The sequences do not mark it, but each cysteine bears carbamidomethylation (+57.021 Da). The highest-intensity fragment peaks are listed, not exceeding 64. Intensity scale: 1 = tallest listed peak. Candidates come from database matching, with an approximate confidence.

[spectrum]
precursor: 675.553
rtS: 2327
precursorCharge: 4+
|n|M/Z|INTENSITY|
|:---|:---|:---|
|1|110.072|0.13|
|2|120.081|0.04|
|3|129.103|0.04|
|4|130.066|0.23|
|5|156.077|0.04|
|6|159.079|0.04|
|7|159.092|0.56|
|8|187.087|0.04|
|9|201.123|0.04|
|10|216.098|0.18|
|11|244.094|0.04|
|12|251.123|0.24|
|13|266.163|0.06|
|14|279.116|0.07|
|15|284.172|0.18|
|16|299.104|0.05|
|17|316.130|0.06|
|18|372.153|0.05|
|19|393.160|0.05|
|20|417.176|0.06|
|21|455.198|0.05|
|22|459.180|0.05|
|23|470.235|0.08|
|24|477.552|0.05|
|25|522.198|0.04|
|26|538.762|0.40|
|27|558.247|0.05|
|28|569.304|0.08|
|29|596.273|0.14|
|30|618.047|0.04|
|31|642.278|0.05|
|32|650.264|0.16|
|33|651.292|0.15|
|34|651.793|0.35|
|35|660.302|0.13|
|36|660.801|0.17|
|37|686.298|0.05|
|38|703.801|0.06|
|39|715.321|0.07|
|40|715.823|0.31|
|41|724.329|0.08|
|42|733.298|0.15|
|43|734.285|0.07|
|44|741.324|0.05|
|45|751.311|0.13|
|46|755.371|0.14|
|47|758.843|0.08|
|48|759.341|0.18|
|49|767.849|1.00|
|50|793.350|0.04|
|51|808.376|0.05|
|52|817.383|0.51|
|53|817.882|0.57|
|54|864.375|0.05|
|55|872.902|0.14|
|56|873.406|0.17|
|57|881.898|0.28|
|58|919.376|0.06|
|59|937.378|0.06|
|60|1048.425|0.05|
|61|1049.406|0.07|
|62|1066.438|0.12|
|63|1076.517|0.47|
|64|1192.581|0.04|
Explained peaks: 284.172 is y2, 470.235 is y4, 569.304 is y5, 755.371 is y7, 1076.517 is y10, 538.762 is y10^2, 596.273 is y11^2, 660.302 is y12^2, 724.329 is y13^2, 767.849 is y14^2, 817.383 is y15^2, 881.898 is y16^2, 279.116 is b2, 393.160 is b3, 522.198 is b4, 650.264 is b5, 751.311 is b6, 937.378 is b7, 1066.438 is b8, 129.103 is y1-H2O, 266.163 is y2-H2O, 651.292 is y12-H2O^2, 651.793 is y12-NH3^2, 715.321 is y13-H2O^2, 715.823 is y13-NH3^2, 758.843 is y14-H2O^2, 759.341 is y14-NH3^2, 808.376 is y15-H2O^2, 872.902 is y16-H2O^2, 873.406 is y16-NH3^2, 733.298 is b6-H2O, 734.285 is b6-NH3, 919.376 is b7-H2O, 1048.425 is b8-H2O, 1049.406 is b8-NH3, 251.123 is a2, 216.098 is SQ internal, 244.094 is NE internal, 316.130 is WE internal, 372.153 is NEQ internal, 417.176 is TWE internal, 110.072 is immonium H, 120.081 is immonium F, 159.092 is immonium W, 660.801 is y12^2+i, 817.882 is y15^2+i
Candidates: {"MFNEQTWEVSQQDPSHGEVGEHK": "firm"}
Mods: none; Formula: C115H167N33O41S; Calculated mass: 2698.1718 Da; Share of listed intensity explained: 89%; Cleavages seen: 16 of 22; Species: Homo sapiens; Measured neutral mass: 2698.183 Da; Stretches of unproven order: M1-F2, P14-H16, G17-E18, G20-E21, H22-K23

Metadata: Sampled organism(s): Homo sapiens. The digestion used trypsin. Ion dissociation was performed by HCD.